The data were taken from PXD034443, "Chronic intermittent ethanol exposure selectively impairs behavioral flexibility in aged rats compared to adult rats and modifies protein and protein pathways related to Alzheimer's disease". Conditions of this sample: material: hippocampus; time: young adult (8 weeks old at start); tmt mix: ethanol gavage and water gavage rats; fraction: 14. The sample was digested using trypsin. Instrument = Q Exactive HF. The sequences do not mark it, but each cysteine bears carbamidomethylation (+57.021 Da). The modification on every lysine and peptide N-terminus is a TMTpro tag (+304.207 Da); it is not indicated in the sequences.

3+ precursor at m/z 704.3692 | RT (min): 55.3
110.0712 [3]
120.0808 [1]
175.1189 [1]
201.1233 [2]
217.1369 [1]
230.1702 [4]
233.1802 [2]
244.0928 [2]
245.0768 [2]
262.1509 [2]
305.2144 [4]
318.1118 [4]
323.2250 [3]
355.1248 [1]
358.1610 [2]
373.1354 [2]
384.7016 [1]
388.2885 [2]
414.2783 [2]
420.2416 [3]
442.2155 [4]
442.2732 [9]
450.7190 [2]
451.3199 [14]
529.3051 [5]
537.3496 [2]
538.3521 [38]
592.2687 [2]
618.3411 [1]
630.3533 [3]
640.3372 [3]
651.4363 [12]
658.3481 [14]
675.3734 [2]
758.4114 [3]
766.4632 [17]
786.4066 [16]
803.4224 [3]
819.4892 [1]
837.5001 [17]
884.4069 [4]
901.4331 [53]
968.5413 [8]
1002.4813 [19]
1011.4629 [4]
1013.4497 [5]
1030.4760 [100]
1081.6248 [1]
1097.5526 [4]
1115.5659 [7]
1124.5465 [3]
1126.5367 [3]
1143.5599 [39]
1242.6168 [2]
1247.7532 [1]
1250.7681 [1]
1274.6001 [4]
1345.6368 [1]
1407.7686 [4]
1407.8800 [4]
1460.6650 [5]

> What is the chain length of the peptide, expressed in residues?
13 residues.

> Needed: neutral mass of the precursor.
M = (m/z − 1.00728) × 3 = 2110.086 Da.

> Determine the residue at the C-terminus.
K = lysine.

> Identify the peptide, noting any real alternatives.
* HSEQDELMADISK [99%]

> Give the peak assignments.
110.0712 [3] immonium H
120.0808 [1] none
175.1189 [1] none
201.1233 [2] int. IS
217.1369 [1] none
230.1702 [4] none
233.1802 [2] none
244.0928 [2] int. QD
245.0768 [2] int. DE
262.1509 [2] none
305.2144 [4] cleaved tag
318.1118 [4] int. MAD
323.2250 [3] none
355.1248 [1] int. EQD-H2O
358.1610 [2] int. DEL
373.1354 [2] int. EQD
384.7016 [1] b4-H2O^2+
388.2885 [2] none
414.2783 [2] a1
420.2416 [3] none
442.2155 [4] b5-H2O^2+
442.2732 [9] b1
450.7190 [2] none
451.3199 [14] y1
529.3051 [5] b2
537.3496 [2] none
538.3521 [38] y2
592.2687 [2] none
618.3411 [1] none
630.3533 [3] a3
640.3372 [3] b3-H2O
651.4363 [12] y3
658.3481 [14] b3
675.3734 [2] none
758.4114 [3] a4
766.4632 [17] y4
786.4066 [16] b4
803.4224 [3] none
819.4892 [1] y5-H2O
837.5001 [17] y5
884.4069 [4] b5-NH3
901.4331 [53] b5
968.5413 [8] y6
1002.4813 [19] a6
1011.4629 [4] none
1013.4497 [5] b6-NH3
1030.4760 [100] b6
1081.6248 [1] y7
1097.5526 [4] none
1115.5659 [7] a7
1124.5465 [3] none
1126.5367 [3] b7-NH3
1143.5599 [39] b7
1242.6168 [2] none
1247.7532 [1] none
1250.7681 [1] none
1274.6001 [4] b8
1345.6368 [1] b9
1407.7686 [4] none
1407.8800 [4] none
1460.6650 [5] b10

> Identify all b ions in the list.
b1, b2, b3, b4, b5, b6, b7, b8, b9 and b10.